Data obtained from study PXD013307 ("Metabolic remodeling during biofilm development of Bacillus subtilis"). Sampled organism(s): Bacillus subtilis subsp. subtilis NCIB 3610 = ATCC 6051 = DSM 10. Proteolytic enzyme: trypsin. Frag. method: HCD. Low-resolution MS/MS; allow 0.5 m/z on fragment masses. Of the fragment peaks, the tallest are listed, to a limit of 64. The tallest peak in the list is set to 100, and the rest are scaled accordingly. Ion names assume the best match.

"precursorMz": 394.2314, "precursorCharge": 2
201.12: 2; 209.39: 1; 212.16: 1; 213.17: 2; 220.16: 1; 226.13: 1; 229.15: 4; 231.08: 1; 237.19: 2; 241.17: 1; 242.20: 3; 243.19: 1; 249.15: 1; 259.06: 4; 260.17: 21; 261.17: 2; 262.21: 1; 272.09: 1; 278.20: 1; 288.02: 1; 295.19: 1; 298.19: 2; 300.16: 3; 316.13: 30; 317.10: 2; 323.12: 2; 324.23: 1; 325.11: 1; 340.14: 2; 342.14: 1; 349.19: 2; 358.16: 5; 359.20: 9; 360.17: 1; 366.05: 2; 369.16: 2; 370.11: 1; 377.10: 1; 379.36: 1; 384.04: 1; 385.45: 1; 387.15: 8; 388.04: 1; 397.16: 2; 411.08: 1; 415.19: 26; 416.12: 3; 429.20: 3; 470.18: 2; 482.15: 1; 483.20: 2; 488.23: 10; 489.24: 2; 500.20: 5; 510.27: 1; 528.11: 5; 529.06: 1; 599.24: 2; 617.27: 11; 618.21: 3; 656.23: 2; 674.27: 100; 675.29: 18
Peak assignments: y2 +IK (260.17) | y3 +V (359.20) | y4 +E (488.23) | y5 +E (617.27) | y6 +G (674.27) | b3 +IGE (300.16) | b4 +E (429.20) | b5 +V (528.11) | y2-H2O (242.20) | y4-H2O (470.18) | y6-H2O (656.23) | a5 (500.20) | y3 M+1 (360.17) | y4 M+1 (489.24) | b5 M+1 (529.06) | y5 M+1 (618.21) | y6 M+1 (675.29)
Likeliest peptide: IGEEVIK - secure
Modifications: none
Matched intensity: 59%
Backbone bonds with an ion: 5 of 6
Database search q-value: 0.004
Source protein: Gluconeogenesis factor (mgfK, O06974)
Protein positions: 202-208
Precursor neutral mass: 786.448 Da
Stretches of unproven order: I6-K7